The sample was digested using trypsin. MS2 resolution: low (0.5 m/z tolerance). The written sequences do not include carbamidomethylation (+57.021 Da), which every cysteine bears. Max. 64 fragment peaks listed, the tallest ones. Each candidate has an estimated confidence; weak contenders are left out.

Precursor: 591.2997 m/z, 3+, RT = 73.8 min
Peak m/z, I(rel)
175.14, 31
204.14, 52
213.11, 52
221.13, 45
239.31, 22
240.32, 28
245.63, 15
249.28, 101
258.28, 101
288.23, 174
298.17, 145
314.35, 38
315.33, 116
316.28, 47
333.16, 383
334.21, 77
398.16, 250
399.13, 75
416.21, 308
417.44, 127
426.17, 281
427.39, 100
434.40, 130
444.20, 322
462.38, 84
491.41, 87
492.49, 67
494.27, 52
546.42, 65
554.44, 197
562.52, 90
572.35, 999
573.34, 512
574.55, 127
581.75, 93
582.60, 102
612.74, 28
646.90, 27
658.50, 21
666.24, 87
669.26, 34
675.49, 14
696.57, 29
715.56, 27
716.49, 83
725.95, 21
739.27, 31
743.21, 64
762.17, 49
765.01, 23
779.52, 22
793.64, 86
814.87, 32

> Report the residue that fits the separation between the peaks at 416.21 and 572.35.
The residue matching the gap of 156.14 is arginine (R), residue mass 156.10.

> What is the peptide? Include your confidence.
DVQVQRCPCGRALGR - firm, 99%

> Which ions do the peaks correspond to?
175.14: y1 | 416.21: y4 | 572.35: y5 | 666.24: y11++ | 715.56: y12++ | 779.52: y13++ | 398.16: y4-H2O | 554.44: y5-H2O | 315.33: y6++ or a3 | 444.20: y8++ or b7++ | 399.13: y4-H2O M+1

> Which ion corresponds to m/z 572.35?
m/z: 572.35 | Ion: y5 | Description: the last 5 residues (RALGR), charge 1+

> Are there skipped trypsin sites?
2; cleavage was missed after R6 and R11.

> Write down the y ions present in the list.
y1, y4, y5, y11, y12 and y13.